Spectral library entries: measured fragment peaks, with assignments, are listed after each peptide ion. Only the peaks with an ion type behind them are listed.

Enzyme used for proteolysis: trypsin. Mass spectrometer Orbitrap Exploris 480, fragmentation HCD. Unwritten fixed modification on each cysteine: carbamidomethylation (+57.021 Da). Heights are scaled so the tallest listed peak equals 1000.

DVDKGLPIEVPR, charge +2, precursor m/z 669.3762
175.120, 41 "y(1)"
187.108, 187 "a(2)"
215.102, 94 "b(2)"
244.129, 212 "internal DK"
255.145, 38 "y(2)-NH3"
272.171, 97 "y(2)"
330.129, 40 "b(3)"
371.240, 87 "y(3)"
414.234, 78 "internal DKGL"
458.222, 39 "b(4)"
497.234, 72 "b(5)-H2O"
504.814, 140 "y(9)++"
515.245, 113 "b(5)"
562.326, 154 "y(10)++"
600.335, 97 "a(6)"
611.862, 42 "y(11)++"
628.330, 206 "b(6)"
660.864, 65 "p-NH3++"
710.419, 1000 "y(6)"
880.525, 603 "y(8)"
1008.624, 63 "y(9)"
1123.644, 91 "y(10)"
Match confidence: 99%

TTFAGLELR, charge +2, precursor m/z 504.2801
120.081, 555 "immonium F"
175.107, 398 "a(2)"
185.092, 158 "b(2)-H2O"
191.118, 117 "internal FA-CO"
203.102, 350 "b(2)"
219.113, 87 "internal FA"
221.128, 96 "internal TF-CO"
231.114, 15 "internal TF-H2O"
249.124, 55 "internal TF"
271.178, 13 "y(2)-NH3"
276.136, 24 "internal FAG"
288.203, 131 "y(2)"
332.160, 176 "b(3)-H2O"
350.171, 39 "b(3)"
389.216, 10 "internal FAGL"
403.236, 30 "y(7)++"
417.246, 63 "y(3)"
421.208, 15 "b(4)"
453.752, 11 "y(8)++"
530.331, 67 "y(4)"
587.351, 681 "y(5)"
641.365, 16 "y(6)-NH3"
658.388, 746 "y(6)"
788.436, 17 "y(7)-NH3"
805.457, 1000 "y(7)"
906.504, 52 "y(8)"
Match confidence: 99%

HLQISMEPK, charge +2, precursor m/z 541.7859
101.071, 78 "immonium Q"
102.055, 134 "immonium E"
110.071, 1000 "immonium H"
129.102, 680 "y(1)-H2O"
130.086, 143 "y(1)-NH3"
147.113, 336 "y(1)"
223.155, 458 "a(2)"
226.156, 154 "y(2)-H2O"
244.165, 815 "y(2)"
251.150, 467 "b(2)"
355.196, 83 "y(3)-H2O"
361.198, 155 "b(3)-H2O"
379.209, 94 "b(3)"
492.297, 84 "b(4)"
591.281, 134 "y(5)"
704.367, 126 "y(6)"
710.362, 88 "b(6)"
815.400, 118 "y(7)-NH3"
832.423, 383 "y(7)"
839.406, 318 "b(7)"
945.506, 253 "y(8)"
Match confidence: 99%

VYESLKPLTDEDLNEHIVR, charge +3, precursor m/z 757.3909
136.076, 884 "immonium Y"
175.119, 459 "y(1)"
235.144, 976 "a(2)"
263.138, 518 "b(2)"
384.219, 224 "y(6)++"
426.273, 1000 "internal SLKP"
524.337, 286 "y(4)"
629.318, 373 "b(11)-H2O++"
724.372, 349 "y(18)+++"
751.387, 187 "p-H2O+++"
751.721, 307 "p-NH3+++"
767.409, 578 "y(6)"
775.894, 810 "y(13)++"
839.946, 416 "y(14)++"
940.000, 310 "y(16)++"
995.527, 265 "y(8)"
1004.521, 610 "y(17)++"
1086.062, 219 "y(18)++"
1550.786, 462 "y(13)"
Match confidence: 99%